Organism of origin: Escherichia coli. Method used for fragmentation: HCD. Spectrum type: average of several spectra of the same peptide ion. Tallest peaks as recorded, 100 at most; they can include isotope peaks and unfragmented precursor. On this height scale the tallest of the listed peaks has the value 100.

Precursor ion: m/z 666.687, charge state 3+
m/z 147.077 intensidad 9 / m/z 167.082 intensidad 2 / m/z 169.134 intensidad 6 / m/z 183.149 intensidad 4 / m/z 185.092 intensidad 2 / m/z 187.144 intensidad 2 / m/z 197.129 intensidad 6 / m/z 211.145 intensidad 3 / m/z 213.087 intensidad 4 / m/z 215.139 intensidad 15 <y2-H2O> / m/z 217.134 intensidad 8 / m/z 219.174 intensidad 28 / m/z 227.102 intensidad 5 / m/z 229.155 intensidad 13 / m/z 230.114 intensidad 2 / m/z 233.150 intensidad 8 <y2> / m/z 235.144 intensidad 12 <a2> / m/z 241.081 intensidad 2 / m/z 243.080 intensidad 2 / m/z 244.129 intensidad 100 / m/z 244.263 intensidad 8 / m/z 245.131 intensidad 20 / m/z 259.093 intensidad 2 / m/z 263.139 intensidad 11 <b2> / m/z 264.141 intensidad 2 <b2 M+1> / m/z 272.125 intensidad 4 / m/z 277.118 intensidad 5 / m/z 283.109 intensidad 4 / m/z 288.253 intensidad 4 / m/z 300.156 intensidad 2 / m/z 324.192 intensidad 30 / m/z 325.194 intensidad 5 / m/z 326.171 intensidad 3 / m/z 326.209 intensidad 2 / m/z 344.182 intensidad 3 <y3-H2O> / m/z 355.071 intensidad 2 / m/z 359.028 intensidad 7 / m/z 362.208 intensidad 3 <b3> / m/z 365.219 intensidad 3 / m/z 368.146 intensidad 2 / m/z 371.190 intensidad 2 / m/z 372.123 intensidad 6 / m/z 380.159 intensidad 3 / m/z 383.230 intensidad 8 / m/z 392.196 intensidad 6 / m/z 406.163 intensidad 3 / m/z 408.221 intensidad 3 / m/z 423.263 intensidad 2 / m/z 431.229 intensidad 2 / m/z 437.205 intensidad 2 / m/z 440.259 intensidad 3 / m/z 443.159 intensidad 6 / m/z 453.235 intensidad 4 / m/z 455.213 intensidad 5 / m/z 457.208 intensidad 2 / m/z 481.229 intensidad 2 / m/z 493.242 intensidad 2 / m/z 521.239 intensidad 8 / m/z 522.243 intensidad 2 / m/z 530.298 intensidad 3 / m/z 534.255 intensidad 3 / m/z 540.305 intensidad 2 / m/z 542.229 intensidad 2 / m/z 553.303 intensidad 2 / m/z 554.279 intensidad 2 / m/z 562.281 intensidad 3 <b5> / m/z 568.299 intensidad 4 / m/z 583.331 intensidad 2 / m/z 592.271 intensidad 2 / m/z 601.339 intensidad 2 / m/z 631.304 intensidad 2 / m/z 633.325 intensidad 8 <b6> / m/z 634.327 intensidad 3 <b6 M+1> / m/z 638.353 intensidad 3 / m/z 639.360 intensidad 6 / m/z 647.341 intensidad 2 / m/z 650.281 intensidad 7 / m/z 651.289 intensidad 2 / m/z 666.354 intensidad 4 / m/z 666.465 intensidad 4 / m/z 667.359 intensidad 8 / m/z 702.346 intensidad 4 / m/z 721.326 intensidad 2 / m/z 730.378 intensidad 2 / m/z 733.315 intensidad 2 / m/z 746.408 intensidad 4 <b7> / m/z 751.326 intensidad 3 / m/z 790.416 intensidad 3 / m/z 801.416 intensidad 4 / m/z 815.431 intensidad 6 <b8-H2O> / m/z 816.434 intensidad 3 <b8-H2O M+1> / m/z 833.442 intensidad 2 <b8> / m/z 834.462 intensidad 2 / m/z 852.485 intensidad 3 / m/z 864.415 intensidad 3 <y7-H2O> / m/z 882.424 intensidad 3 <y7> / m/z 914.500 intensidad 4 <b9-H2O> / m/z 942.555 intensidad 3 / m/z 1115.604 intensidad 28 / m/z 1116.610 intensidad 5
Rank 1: VYVAEAISVLAPFFEETL
Estimated probability: 99%
Other contenders: none
Elemental formula: C96H144N18O28
Calculated monoisotopic mass: 1997.0397 Da
Share of listed intensity explained: 15%
Order taken from the database: V1-Y2, A4-E5, V9-A11, P12-E16, T17-L18